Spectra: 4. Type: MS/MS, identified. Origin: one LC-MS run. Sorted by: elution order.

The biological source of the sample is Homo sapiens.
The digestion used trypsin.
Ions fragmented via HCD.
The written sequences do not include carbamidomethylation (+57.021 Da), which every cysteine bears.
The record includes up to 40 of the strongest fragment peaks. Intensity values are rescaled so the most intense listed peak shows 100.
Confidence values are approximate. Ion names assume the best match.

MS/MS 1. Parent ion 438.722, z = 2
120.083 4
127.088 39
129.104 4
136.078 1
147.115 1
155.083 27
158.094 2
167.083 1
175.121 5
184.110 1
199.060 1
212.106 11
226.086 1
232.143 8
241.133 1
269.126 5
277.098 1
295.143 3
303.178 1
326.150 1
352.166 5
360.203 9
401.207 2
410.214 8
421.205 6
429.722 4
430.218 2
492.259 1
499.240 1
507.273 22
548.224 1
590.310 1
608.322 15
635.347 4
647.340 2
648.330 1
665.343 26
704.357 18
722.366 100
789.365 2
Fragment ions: 120.08: Imm-F, 127.09: a(2), 155.08: b(2), 158.09: y(1)-NH3, 175.12: y(1), 184.11: a(3), 212.11: b(3), 232.14: y(2), 241.13: a(4), 269.13: b(4), 352.17: b(5)-H2O, 360.20: y(3), 401.21: y(8)-H2O^2, 410.21: y(8)^2, 429.72: precursor-H2O^2, 499.24: b(6)-H2O, 507.27: y(4), 590.31: y(5)-H2O, 608.32: y(5), 665.34: y(6), 704.36: y(7)-H2O, 722.37: y(7)
Interpretation: GPGGTFQGR
Estimated confidence: 0.99
Close rivals: nothing close
Modified residues: none
Cleavages seen: 8 of 8
Protein match: Forkhead box protein P3 (FOXP3, Q9BZS1)
Measured neutral mass: 875.429 Da

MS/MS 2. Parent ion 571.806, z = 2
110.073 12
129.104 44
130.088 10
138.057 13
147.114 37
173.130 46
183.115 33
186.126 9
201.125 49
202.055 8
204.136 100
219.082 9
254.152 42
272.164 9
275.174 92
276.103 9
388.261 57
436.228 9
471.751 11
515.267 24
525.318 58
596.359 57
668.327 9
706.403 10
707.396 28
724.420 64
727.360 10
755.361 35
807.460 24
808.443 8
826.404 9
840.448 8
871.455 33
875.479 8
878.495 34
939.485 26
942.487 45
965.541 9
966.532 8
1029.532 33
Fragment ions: 110.07: Imm-H, 129.10: y(1)-H2O, 130.09: y(1)-NH3, 147.11: y(1), 173.13: a(2), 183.12: b(2)-H2O, 186.13: y(2)-H2O, 201.13: b(2), 204.14: y(2), 219.08: int AM(+15.99), 254.15: b(3)-H2O, 272.16: b(3), 275.17: y(3), 276.10: int M(+15.99)Q, 388.26: y(4), 436.23: y(8)^2, 471.75: y(9)^2, 515.27: y(10)^2, 525.32: y(5), 596.36: y(6), 707.40: y(7)-NH3, 724.42: y(7), 727.36: a(7), 755.36: b(7), 807.46: y(8)-CH4SO, 871.46: y(8), 875.48: b(9)-CH4SO, 878.50: y(9)-CH4SO, 939.49: b(9), 942.49: y(9), 1029.53: y(10)
Interpretation: LSAM(+15.99)QAHLAGK
Estimated confidence: 0.99
Close rivals: nothing close
Modified residues: oxidation on M4
Cleavages seen: 10 of 10
Protein match: Forkhead box protein P3 (FOXP3, Q9BZS1)
Measured neutral mass: 1141.597 Da

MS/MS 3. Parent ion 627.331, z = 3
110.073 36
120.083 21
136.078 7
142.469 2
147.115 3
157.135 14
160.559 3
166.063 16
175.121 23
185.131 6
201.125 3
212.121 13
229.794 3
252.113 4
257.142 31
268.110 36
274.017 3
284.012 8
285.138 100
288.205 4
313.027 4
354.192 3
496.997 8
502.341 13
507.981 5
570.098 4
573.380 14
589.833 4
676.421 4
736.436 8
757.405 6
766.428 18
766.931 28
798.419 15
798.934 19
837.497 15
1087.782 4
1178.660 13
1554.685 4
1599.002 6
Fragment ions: 110.07: Imm-H, 120.08: Imm-F, 136.08: Imm-Y, 175.12: y(1), 252.11: int HN, 257.14: a(2), 285.14: b(2), 288.21: y(2), 502.34: y(4), 573.38: y(5), 589.83: y(10)^2, 736.44: y(6), 766.43: y(13)-CH4SO^2, 766.93: y(13)-CH4SO^2 13C, 798.42: y(13)^2, 837.50: y(7), 1178.66: y(10)
Interpretation: FHNM(+15.99)RPPFTYATLIR
Estimated confidence: 0.99
Close rivals: nothing close
Modified residues: oxidation on M4
Cleavages seen: 8 of 14
Protein match: Forkhead box protein P3 (FOXP3, Q9BZS1)
Measured neutral mass: 1878.971 Da

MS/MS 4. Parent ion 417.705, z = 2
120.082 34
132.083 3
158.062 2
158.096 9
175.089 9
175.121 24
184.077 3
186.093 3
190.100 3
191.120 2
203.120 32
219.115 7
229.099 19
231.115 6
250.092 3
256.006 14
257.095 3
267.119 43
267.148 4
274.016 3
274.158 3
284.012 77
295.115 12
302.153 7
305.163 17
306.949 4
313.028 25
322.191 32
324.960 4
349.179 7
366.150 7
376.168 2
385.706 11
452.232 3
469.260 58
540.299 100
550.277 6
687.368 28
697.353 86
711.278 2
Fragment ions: 120.08: Imm-F, 158.10: y(1)-NH3, 175.12: y(1), 191.12: int FA-CO, 219.12: int FA, 231.12: b(2)-CH4SO, 267.12: a(2), 295.12: b(2), 302.15: b(3)-CH4SO, 305.16: y(2)-NH3, 322.19: y(2), 366.15: b(3), 385.71: precursor-CH4SO^2, 452.23: y(3)-NH3, 469.26: y(3), 540.30: y(4), 687.37: y(5)
Interpretation: M(+15.99)FAFFR
Estimated confidence: 0.99
Close rivals: nothing close
Modified residues: oxidation on M1
Cleavages seen: 5 of 5
Protein match: Forkhead box protein P3 (FOXP3, Q9BZS1)
Measured neutral mass: 833.395 Da